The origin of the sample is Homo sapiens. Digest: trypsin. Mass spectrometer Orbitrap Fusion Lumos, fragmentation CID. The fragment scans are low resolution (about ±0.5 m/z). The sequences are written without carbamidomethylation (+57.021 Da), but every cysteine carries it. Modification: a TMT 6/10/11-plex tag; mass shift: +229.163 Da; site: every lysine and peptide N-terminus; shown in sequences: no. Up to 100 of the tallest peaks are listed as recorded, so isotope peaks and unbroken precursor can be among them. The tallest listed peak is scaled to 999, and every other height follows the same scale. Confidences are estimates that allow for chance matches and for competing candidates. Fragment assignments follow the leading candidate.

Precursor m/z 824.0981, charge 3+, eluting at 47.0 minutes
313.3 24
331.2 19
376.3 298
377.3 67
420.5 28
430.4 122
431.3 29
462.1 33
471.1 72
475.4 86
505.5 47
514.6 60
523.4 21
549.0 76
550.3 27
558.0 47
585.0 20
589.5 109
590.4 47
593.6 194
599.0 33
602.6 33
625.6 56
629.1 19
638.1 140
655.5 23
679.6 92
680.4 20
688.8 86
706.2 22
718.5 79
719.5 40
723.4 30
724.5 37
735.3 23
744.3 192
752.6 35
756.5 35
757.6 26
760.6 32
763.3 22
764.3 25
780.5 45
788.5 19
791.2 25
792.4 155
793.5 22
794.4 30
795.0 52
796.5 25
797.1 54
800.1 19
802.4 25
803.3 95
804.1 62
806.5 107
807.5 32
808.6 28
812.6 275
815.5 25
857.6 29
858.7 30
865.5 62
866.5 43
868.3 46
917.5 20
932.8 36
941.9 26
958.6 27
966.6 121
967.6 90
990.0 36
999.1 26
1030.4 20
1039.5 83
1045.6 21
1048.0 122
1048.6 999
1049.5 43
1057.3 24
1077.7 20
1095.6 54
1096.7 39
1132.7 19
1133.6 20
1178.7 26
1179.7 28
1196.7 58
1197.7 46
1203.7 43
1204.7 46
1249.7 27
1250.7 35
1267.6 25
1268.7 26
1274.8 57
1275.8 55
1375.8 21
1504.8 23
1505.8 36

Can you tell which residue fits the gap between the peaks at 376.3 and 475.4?
The step is 99.1; valine (V) has residue mass 99.1 and matches it.

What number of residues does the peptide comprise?
Number of residues: 20.

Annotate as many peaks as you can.
y1 +K = 376.3 | y2 +V = 475.4 | y3 +N = 589.5 | y4 +E = 718.5 | y5 +M(+15.99) = 865.5 | y6 +T = 966.6 | y7 +E = 1095.6 | y8 +T = 1196.7 | y9 +A = 1267.6 | b1 +T = 331.2 | b2 +V = 430.4 | b5 +PGA = 655.5 | b6 +T = 756.5 | b7 +T = 857.6 | b8 +T = 958.6 | b9 +S = 1045.6 | b10 +S = 1132.7 | b11 +A = 1203.7 | b12 +A = 1274.8 | b12^2 = 638.1 | b13 +T = 1375.8 | b13^2 = 688.8 | b14 +E = 1504.8 | b15^2 +T = 803.3 | b19^2 = 1048.0 | y8-H2O = 1178.7 | y9-H2O = 1249.7 | y9-NH3 = 1250.7 | b11-H2O^2 = 593.6 | b13-H2O^2 = 679.6 | b19-H2O^2 or b19-NH3^2 = 1039.5 | y1+i = 377.3 | b2+i = 431.3 | y3+i = 590.4 | y4+i = 719.5 | y5+i = 866.5 | y6+i = 967.6 | y7+i = 1096.7 | y8+i = 1197.7 | b12+i = 1275.8

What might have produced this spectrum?
TVPGATTTSSAATETM(+15.99)ENVK - high

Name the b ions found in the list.
b1, b2, b5, b6, b7, b8, b9, b10, b11, b12, b13, b14, b15 and b19.

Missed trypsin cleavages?
Zero.